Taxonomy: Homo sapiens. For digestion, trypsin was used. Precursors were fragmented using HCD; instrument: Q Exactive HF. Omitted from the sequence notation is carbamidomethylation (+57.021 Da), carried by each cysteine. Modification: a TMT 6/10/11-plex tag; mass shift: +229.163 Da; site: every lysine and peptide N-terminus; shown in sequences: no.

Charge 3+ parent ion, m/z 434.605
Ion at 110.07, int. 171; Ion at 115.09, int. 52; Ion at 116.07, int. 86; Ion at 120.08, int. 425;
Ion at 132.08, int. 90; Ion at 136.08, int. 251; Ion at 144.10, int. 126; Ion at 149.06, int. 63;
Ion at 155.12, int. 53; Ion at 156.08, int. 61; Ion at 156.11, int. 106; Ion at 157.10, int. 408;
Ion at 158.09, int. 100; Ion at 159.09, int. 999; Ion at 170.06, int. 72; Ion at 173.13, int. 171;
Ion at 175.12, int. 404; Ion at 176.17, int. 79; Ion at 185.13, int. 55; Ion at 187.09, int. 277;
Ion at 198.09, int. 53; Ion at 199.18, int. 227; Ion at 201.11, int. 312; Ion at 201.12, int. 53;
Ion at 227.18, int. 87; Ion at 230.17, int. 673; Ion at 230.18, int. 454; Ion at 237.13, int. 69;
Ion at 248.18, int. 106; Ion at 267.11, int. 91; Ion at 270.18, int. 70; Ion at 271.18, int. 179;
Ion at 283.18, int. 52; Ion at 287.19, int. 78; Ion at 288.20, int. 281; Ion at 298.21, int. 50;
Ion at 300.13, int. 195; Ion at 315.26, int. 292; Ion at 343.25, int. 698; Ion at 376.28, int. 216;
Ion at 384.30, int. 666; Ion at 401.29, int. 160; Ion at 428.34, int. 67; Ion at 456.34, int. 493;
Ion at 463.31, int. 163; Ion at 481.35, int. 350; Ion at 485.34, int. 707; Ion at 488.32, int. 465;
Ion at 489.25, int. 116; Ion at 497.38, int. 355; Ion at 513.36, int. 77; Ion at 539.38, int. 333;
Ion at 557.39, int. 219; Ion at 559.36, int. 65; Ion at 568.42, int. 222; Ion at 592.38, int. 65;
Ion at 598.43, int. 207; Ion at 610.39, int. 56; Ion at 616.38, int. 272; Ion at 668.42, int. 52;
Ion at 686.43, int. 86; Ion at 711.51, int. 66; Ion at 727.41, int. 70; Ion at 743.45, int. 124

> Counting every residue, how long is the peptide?
Peptide length = 10 residues.

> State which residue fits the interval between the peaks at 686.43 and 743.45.
Subtraction gives 57.02, which matches the residue mass of glycine (G) (57.02).

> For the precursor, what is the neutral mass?
Neutral mass = 3 × (m/z − 1.00728) = 1300.793 Da.

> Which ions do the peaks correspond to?
343.25 is b1 | 230.17 is whole tag | 456.34 is b2 | 488.32 is y4 | 175.12 is y1 | 539.38 is b3-H2O | 315.26 is a1 | 288.20 is y2 | 616.38 is y6 | 557.39 is b3 | 271.18 is y2-NH3 | 401.29 is y3 | 743.45 is b5 | 158.09 is y1-NH3 | 686.43 is b4 | 727.41 is y7-H2O | 428.34 is a2 | 559.36 is y5 | 668.42 is b4-H2O

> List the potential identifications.
IITEGASILR
Certainty: very strong, 99%

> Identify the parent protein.
Protein phosphatase 3 catalytic subunit alpha (PPP3CA, Q08209), residues 64 to 73.

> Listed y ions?
y1, y2, y3, y4, y5 and y6.

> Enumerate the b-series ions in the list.
b1, b2, b3, b4 and b5.

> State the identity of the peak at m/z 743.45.
mz=743.45; ion=b5; description=the first 5 residues (IITEG), charge 1+